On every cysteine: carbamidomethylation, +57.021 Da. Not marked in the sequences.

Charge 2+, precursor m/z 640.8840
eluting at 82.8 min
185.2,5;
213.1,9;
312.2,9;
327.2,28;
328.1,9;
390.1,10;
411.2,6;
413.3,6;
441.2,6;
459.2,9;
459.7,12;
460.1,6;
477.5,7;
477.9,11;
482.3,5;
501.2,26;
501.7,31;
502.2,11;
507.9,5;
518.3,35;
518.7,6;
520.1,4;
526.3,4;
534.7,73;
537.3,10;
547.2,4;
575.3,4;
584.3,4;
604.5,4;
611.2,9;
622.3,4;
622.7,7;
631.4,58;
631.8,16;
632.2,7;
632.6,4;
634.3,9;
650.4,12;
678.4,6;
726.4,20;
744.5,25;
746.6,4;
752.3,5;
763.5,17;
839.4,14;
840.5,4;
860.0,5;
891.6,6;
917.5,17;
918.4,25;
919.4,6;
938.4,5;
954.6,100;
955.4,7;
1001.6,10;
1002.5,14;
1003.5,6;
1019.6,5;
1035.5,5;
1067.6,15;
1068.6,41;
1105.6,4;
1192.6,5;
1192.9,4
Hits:
1. VLNPLLLQQSR 0.99
Modifications: none
Elemental formula: C57H101N17O16
Precursor error: -6.1 ppm
Intensity explained: 63%
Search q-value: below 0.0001
Assignments: {"185.2": "a2", "213.1": "b2", "327.2": "b3", "390.1": "y3", "477.9": "y8²⁺", "501.2": "y4-NH3", "518.3": "y4", "534.7": "y9²⁺", "537.3": "b5", "631.4": "y5", "631.8": "parent-H2O²⁺", "650.4": "b6", "726.4": "y6-H2O", "744.5": "y6", "746.6": "b7-NH3", "763.5": "b7", "891.6": "b8", "954.6": "y8", "1001.6": "b9-H2O", "1002.5": "b9-NH3", "1003.5": "b9-NH3 isotope", "1019.6": "b9", "1068.6": "y9"}

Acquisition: Sample organism: Prymnesium parvum. Experimental condition: strain: 12B1; material: lyophilized cell pellet; extract: tryptic peptides (urea/SDS lysate). Digestion of the proteins employed trypsin. MS/MS on Orbitrap Fusion, fragmentation by CID. Expect fragment mass errors of up to 0.5 m/z.